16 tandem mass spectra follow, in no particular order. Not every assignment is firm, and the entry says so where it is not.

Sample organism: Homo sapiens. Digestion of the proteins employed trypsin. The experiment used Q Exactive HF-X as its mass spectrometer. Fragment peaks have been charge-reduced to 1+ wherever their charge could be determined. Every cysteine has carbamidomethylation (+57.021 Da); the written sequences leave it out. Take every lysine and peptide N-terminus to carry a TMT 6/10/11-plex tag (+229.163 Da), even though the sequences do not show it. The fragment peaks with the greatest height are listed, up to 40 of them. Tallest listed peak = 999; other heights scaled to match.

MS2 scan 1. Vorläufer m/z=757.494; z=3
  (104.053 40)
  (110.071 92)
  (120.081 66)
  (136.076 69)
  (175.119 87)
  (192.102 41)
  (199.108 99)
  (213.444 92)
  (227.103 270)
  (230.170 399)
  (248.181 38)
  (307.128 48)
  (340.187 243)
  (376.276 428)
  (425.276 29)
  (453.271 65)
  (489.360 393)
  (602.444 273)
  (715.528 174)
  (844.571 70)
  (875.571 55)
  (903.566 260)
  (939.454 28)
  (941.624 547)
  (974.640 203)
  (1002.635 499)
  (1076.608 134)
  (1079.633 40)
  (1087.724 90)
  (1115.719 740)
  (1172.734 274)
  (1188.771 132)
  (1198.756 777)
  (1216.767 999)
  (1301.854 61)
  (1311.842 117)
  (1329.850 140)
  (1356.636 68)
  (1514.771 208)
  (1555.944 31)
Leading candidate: QKSTVLTIPEIIIK, very strong, 99%
Fragment ions:
| m/z | ion |
|---|---|
| 1216.767 | b7 |
| 1198.756 | b7-H2O |
| 1115.719 | b6 |
| 941.624 | y6 |
| 1002.635 | b5 |
| 376.276 | y1 |
| 230.170 | tag ion |
| 489.360 | y2 |
| 602.444 | y3 |
| 227.103 | internal-PE |
| 903.566 | b4 |
| 340.187 | internal-IPE |
| 974.640 | a5 |
| 715.528 | y4 |
| 1329.850 | b8 |
| 1188.771 | a7 |
| 1311.842 | b8-H2O |
| 199.108 | internal-PE-CO |
| 1087.724 | a6 |
| 844.571 | y5 |
| 453.271 | internal-IPEI |
| 1301.854 | a8 |
| 875.571 | a4 |
| 1555.944 | b10 |
| 425.276 | internal-LTIP |

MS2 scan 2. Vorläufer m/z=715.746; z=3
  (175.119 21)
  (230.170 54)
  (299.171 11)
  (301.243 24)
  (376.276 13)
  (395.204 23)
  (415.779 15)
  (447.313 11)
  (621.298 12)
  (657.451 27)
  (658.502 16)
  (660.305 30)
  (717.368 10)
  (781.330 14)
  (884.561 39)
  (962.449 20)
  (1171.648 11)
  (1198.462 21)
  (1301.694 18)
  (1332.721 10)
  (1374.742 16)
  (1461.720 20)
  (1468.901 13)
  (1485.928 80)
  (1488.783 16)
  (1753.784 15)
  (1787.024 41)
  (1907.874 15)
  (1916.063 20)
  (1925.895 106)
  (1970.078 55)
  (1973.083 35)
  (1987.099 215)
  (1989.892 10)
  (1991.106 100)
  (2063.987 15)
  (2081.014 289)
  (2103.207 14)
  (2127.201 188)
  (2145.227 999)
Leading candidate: EGEDNSKRNPIAK, strong, 90%
Fragment ions:
| m/z | ion |
|---|---|
| 2145.227 | parent |
| 1485.928 | y9 |
| 230.170 | tag ion |
| 1787.024 | y12 |
| 660.305 | b4 |
| 657.451 | y4 |
| 1374.742 | b8 |
| 1488.783 | b9 |
| 1468.901 | y9-NH3 |
| 376.276 | y1 |
| 447.313 | y2 |

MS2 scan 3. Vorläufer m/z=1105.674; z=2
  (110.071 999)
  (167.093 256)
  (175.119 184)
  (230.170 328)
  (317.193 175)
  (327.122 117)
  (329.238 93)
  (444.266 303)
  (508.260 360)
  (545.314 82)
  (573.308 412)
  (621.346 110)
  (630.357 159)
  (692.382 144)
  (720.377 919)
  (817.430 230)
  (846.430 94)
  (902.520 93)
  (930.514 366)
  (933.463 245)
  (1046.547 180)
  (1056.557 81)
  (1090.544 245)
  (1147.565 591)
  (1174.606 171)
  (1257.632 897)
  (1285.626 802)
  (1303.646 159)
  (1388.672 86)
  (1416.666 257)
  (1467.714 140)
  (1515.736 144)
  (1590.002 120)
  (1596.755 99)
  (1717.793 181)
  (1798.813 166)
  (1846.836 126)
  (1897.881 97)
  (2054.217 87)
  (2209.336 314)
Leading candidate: YDLPATIDFIVKK, weak, 60%
Fragment ions:
| m/z | ion |
|---|---|
| 508.260 | b2 |
| 230.170 | tag ion |
| 1590.002 | y10 |
| 621.346 | b3 |

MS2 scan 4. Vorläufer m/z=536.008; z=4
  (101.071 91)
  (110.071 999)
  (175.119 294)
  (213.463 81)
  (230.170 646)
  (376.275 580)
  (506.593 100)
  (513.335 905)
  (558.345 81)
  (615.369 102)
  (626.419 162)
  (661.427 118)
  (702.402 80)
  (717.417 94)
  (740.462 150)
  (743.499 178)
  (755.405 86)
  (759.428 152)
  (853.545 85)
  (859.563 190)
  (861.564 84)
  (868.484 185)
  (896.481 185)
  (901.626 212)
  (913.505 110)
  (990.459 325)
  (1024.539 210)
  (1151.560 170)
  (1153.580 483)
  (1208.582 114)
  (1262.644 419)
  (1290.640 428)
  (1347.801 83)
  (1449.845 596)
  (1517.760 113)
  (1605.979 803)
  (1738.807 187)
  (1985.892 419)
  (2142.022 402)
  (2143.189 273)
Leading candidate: KCCEDGMRENPMR, strong, 90%
Fragment ions:
| m/z | ion |
|---|---|
| 230.170 | tag ion |
| 990.459 | y8 |
| 175.119 | y1 |
| 1738.807 | b10 |
| 1151.560 | b5 |
| 1208.582 | b6 |

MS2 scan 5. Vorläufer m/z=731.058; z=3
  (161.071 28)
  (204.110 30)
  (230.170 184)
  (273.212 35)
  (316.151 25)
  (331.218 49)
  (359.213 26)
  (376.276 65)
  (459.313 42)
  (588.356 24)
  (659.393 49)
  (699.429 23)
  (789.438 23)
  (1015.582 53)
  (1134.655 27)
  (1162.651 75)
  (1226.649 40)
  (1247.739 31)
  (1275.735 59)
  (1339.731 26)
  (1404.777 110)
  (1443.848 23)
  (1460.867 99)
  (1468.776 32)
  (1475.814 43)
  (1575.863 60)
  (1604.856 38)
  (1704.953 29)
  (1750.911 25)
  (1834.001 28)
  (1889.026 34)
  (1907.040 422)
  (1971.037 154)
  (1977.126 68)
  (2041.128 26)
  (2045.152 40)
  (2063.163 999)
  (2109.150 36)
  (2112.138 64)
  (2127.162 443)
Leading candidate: EM(ox)SKEFIEAEM(ox)K, strong, 90%
Fragment ions:
| m/z | ion |
|---|---|
| 230.170 | tag ion |
| 1404.777 | b8-CH4SO |
| 1162.651 | b6-CH4SO |
| 376.276 | y1 |
| 1275.735 | b7-CH4SO |
| 1015.582 | b5-CH4SO |
| 331.218 | a1 |
| 659.393 | y4-CH4SO |
| 1475.814 | b9-CH4SO |
| 459.313 | y2-CH4SO |
| 1226.649 | b6 |
| 1604.856 | b10-CH4SO |
| 1468.776 | b8 |
| 359.213 | b1 |
| 1339.731 | b7 |
| 588.356 | y3-CH4SO |

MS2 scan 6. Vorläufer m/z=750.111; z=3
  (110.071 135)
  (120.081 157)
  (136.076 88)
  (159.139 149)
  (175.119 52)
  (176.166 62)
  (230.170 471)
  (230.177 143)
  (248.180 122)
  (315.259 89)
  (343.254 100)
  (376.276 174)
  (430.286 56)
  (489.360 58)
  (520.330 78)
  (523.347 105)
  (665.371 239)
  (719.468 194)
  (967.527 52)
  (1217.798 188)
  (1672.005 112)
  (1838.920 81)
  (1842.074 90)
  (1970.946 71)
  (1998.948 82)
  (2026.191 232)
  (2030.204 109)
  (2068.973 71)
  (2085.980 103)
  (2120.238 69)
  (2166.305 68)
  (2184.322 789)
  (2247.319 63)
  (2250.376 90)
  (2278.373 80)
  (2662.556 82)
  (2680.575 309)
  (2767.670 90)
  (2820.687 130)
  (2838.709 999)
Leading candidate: ISM(ox)PEIDLNLKGSK, strong, 90%
Fragment ions:
| m/z | ion |
|---|---|
| 230.170 | tag ion |
| 1217.798 | y7 |
| 376.276 | y1 |
| 1672.005 | y11 |
| 343.254 | b1 |
| 1842.074 | y13-CH4SO |
| 315.259 | a1 |
| 520.330 | y3 |
| 430.286 | b2 |
| 967.527 | b7-CH4SO |

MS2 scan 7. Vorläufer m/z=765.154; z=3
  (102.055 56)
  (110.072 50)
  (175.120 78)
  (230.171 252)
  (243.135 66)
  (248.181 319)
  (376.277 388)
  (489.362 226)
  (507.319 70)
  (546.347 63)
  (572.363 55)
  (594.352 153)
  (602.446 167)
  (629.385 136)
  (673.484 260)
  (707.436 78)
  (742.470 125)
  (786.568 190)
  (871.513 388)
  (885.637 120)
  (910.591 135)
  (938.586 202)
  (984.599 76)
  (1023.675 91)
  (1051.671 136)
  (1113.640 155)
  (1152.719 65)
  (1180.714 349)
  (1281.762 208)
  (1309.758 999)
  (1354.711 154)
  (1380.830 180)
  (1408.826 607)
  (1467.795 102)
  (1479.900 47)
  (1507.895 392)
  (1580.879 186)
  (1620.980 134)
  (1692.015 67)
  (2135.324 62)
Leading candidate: DFKWKLDAILK, strong, 85%
Fragment ions:
| m/z | ion |
|---|---|
| 376.277 | y1 |
| 673.484 | y4 |
| 230.171 | tag ion |
| 489.362 | y2 |
| 602.446 | y3 |
| 1620.980 | b7 |
| 1692.015 | b8 |

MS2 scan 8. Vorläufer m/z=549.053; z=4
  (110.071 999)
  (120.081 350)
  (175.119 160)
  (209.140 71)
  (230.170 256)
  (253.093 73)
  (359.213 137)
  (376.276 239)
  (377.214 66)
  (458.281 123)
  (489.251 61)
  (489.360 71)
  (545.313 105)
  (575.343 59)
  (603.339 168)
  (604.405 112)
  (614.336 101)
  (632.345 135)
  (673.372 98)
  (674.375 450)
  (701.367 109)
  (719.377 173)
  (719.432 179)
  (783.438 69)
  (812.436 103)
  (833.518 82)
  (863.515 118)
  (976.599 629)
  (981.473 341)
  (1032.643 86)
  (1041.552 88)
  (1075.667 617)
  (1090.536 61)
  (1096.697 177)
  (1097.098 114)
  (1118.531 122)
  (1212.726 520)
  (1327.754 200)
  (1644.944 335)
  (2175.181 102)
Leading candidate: EVSSSFDHVIKETTR, very strong, 99%
Fragment ions:
| m/z | ion |
|---|---|
| 110.071 | imm. H |
| 976.599 | y6 |
| 1075.667 | y7 |
| 1212.726 | y8 |
| 120.081 | imm. F |
| 981.473 | b7 |
| 230.170 | tag ion |
| 1327.754 | y9 |
| 719.377 | b5 |
| 175.119 | y1 |
| 359.213 | b1 |
| 632.345 | b4 |
| 458.281 | b2 |
| 1118.531 | b8 |
| 863.515 | y5 |
| 1097.098 | parent(2+) |
| 701.367 | b5-H2O |
| 545.313 | b3 |
| 614.336 | b4-H2O |
| 253.093 | internal-DH |
| 377.214 | y3 |
| 1090.536 | a8 |

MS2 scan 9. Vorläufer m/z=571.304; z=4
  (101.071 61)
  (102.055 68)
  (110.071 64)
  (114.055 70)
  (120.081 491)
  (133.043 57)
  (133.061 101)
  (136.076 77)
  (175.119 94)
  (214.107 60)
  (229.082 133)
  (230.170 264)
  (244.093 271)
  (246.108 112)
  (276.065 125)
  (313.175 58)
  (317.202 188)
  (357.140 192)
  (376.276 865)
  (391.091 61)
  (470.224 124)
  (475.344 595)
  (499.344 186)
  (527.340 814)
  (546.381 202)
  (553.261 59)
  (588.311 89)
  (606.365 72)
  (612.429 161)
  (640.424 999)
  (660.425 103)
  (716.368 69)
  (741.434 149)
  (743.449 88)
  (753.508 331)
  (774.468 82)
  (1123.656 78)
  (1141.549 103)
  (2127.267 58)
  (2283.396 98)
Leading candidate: SPLIIFSDCDMNNAVK, very strong, 99%
Fragment ions:
| m/z | ion |
|---|---|
| 640.424 | b4 |
| 376.276 | y1 |
| 527.340 | b3 |
| 475.344 | y2 |
| 120.081 | imm. F |
| 753.508 | b5 |
| 230.170 | tag ion |
| 546.381 | y3 |
| 317.202 | b1 |
| 499.344 | a3 |
| 612.429 | a4 |
| 276.065 | internal-DC |
| 660.425 | y4 |
| 774.468 | y5 |
| 391.091 | internal-DCD |
| 133.043 | imm. C(cam) |

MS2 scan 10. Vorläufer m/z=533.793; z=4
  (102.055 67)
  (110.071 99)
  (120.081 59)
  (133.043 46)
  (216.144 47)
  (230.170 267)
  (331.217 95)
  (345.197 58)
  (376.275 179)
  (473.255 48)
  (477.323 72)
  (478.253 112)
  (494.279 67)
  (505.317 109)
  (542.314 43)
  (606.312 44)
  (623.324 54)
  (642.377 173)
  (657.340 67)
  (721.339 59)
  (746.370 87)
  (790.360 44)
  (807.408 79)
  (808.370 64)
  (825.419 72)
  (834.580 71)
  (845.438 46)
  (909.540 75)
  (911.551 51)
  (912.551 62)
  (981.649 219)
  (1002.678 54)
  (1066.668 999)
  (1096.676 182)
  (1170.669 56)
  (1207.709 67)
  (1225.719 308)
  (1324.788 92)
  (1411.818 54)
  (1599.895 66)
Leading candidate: TM(ox)QDSVEDFKTK, very strong, 99%
Fragment ions:
| m/z | ion |
|---|---|
| 1225.719 | y6 |
| 230.170 | tag ion |
| 981.649 | y4 |
| 1096.676 | y5 |
| 376.275 | y1 |
| 478.253 | b2 |
| 331.217 | b1 |
| 1324.788 | y7 |
| 477.323 | y2 |
| 834.580 | y3 |
| 657.340 | b4-CH4SO |
| 1207.709 | y6-H2O |
| 102.055 | imm. E |
| 808.370 | b5 |
| 120.081 | imm. F |
| 721.339 | b4 |
| 1411.818 | y8 |
| 606.312 | b3 |
| 790.360 | b5-H2O |
| 542.314 | b3-CH4SO |

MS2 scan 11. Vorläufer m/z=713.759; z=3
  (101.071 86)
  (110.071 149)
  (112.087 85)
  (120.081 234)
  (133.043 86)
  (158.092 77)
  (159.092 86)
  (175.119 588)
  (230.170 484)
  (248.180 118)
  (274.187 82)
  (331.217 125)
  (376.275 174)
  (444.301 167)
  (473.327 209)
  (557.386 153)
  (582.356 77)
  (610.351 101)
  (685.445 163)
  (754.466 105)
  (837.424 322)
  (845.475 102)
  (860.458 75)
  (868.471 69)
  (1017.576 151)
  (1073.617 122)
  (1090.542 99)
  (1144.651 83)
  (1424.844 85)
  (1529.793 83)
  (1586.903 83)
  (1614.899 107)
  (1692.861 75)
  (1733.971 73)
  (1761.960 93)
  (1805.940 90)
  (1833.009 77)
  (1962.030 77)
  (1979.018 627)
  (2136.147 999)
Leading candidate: no peptide assigned

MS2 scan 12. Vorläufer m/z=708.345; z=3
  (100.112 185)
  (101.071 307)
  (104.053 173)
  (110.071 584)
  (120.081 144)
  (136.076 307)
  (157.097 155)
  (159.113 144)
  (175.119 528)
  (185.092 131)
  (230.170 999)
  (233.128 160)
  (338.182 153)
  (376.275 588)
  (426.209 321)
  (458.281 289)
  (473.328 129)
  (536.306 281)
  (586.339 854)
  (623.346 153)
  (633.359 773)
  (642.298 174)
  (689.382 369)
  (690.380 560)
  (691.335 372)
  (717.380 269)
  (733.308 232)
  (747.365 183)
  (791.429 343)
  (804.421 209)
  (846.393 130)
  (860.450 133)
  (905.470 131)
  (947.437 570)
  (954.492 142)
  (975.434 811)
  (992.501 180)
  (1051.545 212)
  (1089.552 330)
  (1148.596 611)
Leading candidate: EEVCDEEALLGM(ox)DLVR, very weak, 35%
Fragment ions:
| m/z | ion |
|---|---|
| 230.170 | tag ion |
| 175.119 | y1 |
| 747.365 | b4 |
| 104.053 | imm. M |

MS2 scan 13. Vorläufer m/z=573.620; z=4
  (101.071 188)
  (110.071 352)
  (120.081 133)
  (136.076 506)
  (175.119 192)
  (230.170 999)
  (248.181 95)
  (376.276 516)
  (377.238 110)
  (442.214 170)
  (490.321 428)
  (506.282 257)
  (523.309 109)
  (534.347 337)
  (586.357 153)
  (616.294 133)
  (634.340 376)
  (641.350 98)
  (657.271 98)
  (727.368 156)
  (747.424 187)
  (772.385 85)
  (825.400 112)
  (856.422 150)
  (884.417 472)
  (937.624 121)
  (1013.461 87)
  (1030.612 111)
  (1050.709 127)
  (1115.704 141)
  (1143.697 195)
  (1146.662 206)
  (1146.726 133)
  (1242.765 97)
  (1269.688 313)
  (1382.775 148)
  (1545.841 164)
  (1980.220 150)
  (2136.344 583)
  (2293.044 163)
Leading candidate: no peptide assigned

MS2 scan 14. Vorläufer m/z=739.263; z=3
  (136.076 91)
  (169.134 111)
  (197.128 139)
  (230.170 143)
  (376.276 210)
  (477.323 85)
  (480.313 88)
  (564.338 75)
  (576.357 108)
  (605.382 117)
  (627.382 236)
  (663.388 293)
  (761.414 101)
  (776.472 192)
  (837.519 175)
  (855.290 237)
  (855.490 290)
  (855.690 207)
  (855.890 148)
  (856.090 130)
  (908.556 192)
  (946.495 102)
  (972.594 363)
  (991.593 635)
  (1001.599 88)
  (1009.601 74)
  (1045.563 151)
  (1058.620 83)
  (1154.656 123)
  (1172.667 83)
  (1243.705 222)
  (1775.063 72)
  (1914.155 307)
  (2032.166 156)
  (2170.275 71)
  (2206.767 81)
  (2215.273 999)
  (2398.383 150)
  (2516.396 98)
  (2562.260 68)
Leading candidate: no confident match

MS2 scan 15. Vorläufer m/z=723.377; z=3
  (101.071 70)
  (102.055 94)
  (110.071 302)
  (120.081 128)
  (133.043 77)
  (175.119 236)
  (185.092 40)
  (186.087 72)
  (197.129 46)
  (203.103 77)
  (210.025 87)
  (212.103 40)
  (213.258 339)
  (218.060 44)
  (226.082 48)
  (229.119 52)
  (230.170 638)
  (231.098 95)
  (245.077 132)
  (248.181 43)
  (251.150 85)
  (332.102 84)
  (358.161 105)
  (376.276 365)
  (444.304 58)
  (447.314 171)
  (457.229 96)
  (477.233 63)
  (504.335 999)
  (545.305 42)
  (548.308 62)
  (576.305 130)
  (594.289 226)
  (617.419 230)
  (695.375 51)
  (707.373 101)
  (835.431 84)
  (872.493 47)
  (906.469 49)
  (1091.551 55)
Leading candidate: TLMMEQRSQMLRQMR, weak, 60%
Fragment ions:
| m/z | ion |
|---|---|
| 230.170 | tag ion |
| 175.119 | y1 |
| 102.055 | imm. E |
| 835.431 | b5 |
| 101.071 | imm. Q |
| 444.304 | b2 |

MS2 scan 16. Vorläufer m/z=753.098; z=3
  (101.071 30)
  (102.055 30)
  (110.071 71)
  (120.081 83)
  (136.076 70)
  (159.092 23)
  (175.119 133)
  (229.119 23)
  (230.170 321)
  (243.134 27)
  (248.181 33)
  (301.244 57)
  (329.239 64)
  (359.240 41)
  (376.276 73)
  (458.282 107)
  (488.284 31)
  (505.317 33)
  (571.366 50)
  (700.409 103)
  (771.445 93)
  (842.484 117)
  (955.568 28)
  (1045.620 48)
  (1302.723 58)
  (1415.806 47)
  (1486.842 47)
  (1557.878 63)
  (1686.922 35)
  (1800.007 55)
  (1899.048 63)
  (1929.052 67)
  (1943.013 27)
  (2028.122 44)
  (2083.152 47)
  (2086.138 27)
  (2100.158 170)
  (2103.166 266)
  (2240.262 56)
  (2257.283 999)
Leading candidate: unassigned